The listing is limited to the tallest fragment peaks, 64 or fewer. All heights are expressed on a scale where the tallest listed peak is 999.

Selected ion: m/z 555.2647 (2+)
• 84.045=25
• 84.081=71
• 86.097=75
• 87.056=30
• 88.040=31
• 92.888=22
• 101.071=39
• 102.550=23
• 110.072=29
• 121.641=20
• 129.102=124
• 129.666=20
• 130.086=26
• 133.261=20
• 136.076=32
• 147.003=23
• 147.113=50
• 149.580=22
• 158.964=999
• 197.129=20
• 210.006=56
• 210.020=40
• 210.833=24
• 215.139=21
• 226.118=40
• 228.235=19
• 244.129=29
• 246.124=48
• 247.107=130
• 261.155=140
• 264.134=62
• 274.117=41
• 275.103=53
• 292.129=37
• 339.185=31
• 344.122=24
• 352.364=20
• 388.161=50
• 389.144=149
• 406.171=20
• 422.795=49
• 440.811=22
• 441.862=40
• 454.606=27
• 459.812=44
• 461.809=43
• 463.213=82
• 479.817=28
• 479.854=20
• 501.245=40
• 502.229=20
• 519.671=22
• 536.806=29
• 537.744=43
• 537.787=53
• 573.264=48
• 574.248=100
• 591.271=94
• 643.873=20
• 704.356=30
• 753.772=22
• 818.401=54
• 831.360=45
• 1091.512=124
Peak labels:
84.045 Imm-Q-NH3
84.081 Imm-K-NH3
86.097 Imm-L/I
87.056 Imm-N
88.040 Imm-D
101.071 a1
129.102 y1-H2O
130.086 y1-NH3
136.076 Imm-Y
147.113 y1
244.129 y2-NH3
261.155 y2
264.134 a2
274.117 b2-H2O
275.103 b2-NH3
292.129 b2
388.161 b3-H2O
389.144 b3-NH3
406.171 b3
463.213 y4
501.245 b4-H2O
502.229 b4-NH3
573.264 y5-H2O
574.248 y5-NH3
591.271 y5
704.356 y6
818.401 y7
831.360 b7-H2O
Possible peptides: {"QYNIQSDNK": "very strong, 99%"}
Elemental formula: C46H72N14O18 | Precursor mass error: -0.0 ppm | Matched intensity: 42%

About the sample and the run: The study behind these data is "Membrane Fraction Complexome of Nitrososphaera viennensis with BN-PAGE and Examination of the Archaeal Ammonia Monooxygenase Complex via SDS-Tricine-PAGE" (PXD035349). The sample was obtained from Nitrososphaera viennensis EN76. The digestion used trypsin. Acquired on Q Exactive HF. The peak lists were processed by MaxQuant, which moves fragments of known charge to their 1+ m/z.